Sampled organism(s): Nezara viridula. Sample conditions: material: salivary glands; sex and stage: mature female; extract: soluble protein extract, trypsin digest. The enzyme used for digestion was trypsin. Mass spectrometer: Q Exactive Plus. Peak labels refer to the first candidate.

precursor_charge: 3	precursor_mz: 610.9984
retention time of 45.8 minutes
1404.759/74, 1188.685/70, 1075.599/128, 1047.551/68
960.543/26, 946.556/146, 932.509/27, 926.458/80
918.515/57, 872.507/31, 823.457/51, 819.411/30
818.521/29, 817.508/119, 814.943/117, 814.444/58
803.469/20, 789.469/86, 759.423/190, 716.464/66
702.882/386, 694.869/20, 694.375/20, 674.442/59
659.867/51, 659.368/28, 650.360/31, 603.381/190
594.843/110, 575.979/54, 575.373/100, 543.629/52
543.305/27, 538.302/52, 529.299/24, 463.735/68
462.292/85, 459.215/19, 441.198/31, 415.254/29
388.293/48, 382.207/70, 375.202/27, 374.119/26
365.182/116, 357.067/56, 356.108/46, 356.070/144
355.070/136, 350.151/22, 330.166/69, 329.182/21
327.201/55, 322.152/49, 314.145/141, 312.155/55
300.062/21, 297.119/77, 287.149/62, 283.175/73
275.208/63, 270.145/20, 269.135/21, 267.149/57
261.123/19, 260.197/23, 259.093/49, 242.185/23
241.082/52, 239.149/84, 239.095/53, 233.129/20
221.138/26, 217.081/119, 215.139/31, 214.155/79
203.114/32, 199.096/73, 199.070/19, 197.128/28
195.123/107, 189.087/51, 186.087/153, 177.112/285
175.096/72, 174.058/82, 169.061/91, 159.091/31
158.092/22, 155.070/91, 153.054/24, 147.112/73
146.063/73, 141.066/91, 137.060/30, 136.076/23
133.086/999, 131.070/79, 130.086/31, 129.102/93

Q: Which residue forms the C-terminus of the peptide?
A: Lysine (K)

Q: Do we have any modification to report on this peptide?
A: No modifications to list.

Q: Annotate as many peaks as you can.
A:
| m/z | ion |
|---|---|
| 129.102 | y1-H2O+ |
| 130.086 | y1-NH3+ |
| 147.112 | y1+ |
| 158.092 | a2+ |
| 169.061 | b2-NH3+ |
| 186.087 | b2+ |
| 275.208 | y2+ |
| 297.119 | b3-NH3+ |
| 312.155 | internal ISE-H2O |
| 314.145 | b3+ |
| 329.182 | internal QIS |
| 330.166 | internal ISE |
| 388.293 | y3+ |
| 529.299 | y9-H2O++ |
| 538.302 | y9++ |
| 594.843 | y10++ |
| 603.381 | y5+ |
| 650.360 | y11-H2O++ |
| 659.368 | y11++ |
| 694.375 | y12-NH3++ |
| 702.882 | y12++ |
| 716.464 | y6+ |
| 759.423 | y13++ |
| 814.444 | y14-H2O++ |
| 814.943 | y14-NH3++ |
| 817.508 | y7+ |
| 823.457 | y14++ |
| 946.556 | y8+ |
| 1075.599 | y9+ |
| 1188.685 | y10+ |
| 1404.759 | y12+ |

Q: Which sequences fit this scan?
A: ANQISELEETISQLKK
Chance of being right: 99%

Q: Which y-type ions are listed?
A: y1, y2, y3, y5, y6, y7, y8, y9, y10, y11, y12, y13 and y14.

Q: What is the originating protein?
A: Kinectin (NEZAVI_LOCUS4771, A0A9P0ED43), residues 573 to 588.

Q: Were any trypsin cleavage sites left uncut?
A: 1, C-terminal to K15.